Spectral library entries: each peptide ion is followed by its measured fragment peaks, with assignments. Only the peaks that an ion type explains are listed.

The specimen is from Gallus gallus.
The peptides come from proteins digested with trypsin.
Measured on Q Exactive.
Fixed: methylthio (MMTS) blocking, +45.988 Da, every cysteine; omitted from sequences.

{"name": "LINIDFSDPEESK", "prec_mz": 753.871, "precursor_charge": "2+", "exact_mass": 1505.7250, "mzs": [102.0537, 120.0811, 341.2184, 356.1467, 589.2833, 704.3038, 791.3392, 938.4111, 1053.4377, 1166.5049, 1280.5598], "intensities": [128, 245, 548, 144, 1000, 137, 321, 322, 697, 190, 392], "ann": ["E immonium", "F immonium", "b3", "internal PEE", "y5", "y6", "y7", "y8", "y9", "y10", "y11"]}
P(correct): 99%

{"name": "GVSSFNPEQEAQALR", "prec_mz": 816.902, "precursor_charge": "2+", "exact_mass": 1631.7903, "mzs": [120.0810, 129.1008, 207.1128, 226.1158, 235.1079, 244.1286, 262.1188, 288.2028, 313.1538, 355.1618, 359.2403, 436.1832, 460.2200, 484.2064, 521.2698, 558.3311, 687.3792, 944.4808, 1024.5093, 1041.5330, 1138.5492, 1155.5756, 1302.6469, 1389.6780, 1476.7106], "intensities": [123, 124, 32, 61, 25, 45, 58, 28, 71, 37, 59, 24, 32, 20, 129, 100, 79, 78, 50, 1000, 43, 292, 92, 42, 42], "ann": ["F immonium", "a2", "internal SF-CO", "b3-H2O", "internal SF", "b3", "internal FN", "y2", "b4-H2O", "internal PEQ", "y3", "internal SSFN", "b5-H2O", "internal PEQE", "y9 2+", "y5", "y6", "y8", "y9-NH3", "y9", "y10-NH3", "y10", "y11", "y12", "y13"]}
P(correct): 99%

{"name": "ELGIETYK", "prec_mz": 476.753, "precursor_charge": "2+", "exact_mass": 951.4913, "mzs": [102.0554, 130.0845, 136.0758, 143.1167, 147.1109, 171.1138, 215.1392, 225.1228, 243.1339, 292.1648, 310.1762, 401.2038, 411.2243, 522.2559, 540.2672, 653.3497, 710.3711], "intensities": [235, 296, 562, 1000, 818, 298, 958, 352, 110, 88, 567, 113, 448, 430, 687, 122, 850], "ann": ["a1", "y1-NH3", "Y immonium", "internal LG-CO", "y1", "internal LG", "a2", "b2-H2O", "b2", "y2-H2O", "y2", "internal GIET", "y3", "y4-H2O", "y4", "y5", "y6"]}
P(correct): 99%